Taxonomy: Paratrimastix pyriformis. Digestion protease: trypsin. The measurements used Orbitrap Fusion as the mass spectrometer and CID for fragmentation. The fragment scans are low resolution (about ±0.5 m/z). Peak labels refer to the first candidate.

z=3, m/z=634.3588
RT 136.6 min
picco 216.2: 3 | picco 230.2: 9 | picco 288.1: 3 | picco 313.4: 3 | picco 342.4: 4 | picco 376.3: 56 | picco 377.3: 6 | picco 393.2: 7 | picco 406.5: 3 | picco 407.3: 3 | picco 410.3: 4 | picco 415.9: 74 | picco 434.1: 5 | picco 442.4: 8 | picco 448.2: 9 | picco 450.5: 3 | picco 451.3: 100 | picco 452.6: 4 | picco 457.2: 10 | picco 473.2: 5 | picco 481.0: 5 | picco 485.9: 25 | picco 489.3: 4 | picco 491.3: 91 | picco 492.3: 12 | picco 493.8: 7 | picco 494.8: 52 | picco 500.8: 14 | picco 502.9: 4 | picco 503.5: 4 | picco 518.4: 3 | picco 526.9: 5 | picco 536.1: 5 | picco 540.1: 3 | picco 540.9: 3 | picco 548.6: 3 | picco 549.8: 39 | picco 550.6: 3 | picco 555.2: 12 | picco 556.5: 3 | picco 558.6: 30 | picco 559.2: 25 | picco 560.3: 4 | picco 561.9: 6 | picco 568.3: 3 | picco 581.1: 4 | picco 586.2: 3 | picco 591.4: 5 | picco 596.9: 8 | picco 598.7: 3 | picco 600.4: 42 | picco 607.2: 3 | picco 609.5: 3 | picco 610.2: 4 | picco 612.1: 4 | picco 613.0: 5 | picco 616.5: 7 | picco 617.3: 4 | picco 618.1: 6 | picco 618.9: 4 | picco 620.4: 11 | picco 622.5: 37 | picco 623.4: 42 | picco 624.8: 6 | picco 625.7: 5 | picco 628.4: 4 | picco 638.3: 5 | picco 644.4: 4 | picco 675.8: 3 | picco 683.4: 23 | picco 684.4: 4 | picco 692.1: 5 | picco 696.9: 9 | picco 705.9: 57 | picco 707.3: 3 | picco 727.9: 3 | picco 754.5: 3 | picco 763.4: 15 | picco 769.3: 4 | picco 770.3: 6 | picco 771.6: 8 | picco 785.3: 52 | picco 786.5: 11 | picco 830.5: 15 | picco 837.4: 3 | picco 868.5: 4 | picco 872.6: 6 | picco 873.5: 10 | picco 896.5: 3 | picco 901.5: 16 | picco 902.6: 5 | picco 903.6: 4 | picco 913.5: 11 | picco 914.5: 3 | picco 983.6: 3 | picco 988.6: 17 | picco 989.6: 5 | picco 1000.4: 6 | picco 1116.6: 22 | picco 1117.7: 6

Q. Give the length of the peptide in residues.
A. Residue count: 12.

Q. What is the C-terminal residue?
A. Lysine (K).

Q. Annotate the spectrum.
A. 376.3 -> y1 +K[TMT6plex]; 491.3 -> y2 +D; 638.3 -> y3 +F; 785.3 -> y4 +F; 913.5 -> y5 +Q; 457.2 -> y5^2+; 1000.4 -> y6 +S; 500.8 -> y6^2+; 555.2 -> b3 +[TMT6plex]-LVL; 683.4 -> b4 +Q; 830.5 -> b5 +M[Oxidation]; 415.9 -> b5^2+; 901.5 -> b6 +A; 451.3 -> b6^2+; 988.6 -> b7 +S; 494.8 -> b7^2+; 1116.6 -> b8 +Q; 558.6 -> b8^2+; 705.9 -> b10^2+ +FF; 763.4 -> b11^2+ +D; 620.4 -> y3-H2O; 896.5 -> y5-NH3; 485.9 -> b7-H2O^2+; 549.8 -> b8-H2O^2+; 623.4 -> b9-H2O^2+; 696.9 -> b10-H2O^2+; 442.4 -> b2 or b6-H2O^2+; 377.3 -> y1 isotope; 492.3 -> y2 isotope; 684.4 -> b4 isotope; 786.5 -> y4 isotope; 902.6 -> b6 isotope; 914.5 -> y5 isotope; 989.6 -> b7 isotope; 1117.7 -> b8 isotope

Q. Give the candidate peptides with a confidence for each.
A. [TMT6plex]-LVLQM[Oxidation]ASQFFDK[TMT6plex] [0.99]

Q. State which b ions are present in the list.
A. b3, b4, b5, b6, b7, b8, b10 and b11.

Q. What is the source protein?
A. V-type proton ATPase subunit a (PAPYR_10425, A0ABQ8U8U1), residues 133 to 144.

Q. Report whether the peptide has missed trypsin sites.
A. None.

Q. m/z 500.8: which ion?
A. m/z 500.8: y6^2+, the last 6 residues (SQFFDK), charge 2+.